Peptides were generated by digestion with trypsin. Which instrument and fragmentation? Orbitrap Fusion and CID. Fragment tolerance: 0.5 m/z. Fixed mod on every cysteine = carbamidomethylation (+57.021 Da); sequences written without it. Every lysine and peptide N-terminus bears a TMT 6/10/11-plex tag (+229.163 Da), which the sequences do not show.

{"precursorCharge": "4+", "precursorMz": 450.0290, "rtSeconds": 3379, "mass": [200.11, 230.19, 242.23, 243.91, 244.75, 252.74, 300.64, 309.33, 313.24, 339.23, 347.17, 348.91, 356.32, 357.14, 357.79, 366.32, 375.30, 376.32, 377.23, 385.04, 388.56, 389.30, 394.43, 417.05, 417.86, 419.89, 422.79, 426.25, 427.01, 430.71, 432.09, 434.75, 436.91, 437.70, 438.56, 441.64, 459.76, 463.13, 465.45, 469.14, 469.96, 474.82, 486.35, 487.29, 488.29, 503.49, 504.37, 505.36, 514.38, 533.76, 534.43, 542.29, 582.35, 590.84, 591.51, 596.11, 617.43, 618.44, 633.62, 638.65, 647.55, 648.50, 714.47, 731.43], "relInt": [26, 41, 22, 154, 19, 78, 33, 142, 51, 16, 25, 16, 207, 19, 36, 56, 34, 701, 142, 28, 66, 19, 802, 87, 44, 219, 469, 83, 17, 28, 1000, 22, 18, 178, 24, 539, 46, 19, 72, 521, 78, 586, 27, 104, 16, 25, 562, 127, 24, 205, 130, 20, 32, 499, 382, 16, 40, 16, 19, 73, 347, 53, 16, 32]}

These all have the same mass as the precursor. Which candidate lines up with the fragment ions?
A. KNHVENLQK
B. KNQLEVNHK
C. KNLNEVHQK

The answer is A. Matched b and y ions per candidate: 18 for A, 3 for B and 7 for C.

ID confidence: 0.99
Fragment assignments: 376.32 y1; 504.37 y2; 617.43 y3; 309.33 y3(2+); 731.43 y4; 430.71 y5(2+); 419.89 b3(2+); 469.14 b4(2+); 533.76 b5(2+); 356.32 b5(3+); 590.84 b6(2+); 394.43 b6(3+); 647.55 b7(2+); 432.09 b7(3+); 474.82 b8(3+); 486.35 y2-H2O; 487.29 y2-NH3; 377.23 y1 M+1; 488.29 y2-NH3 M+1; 505.36 y2 M+1; 618.44 y3 M+1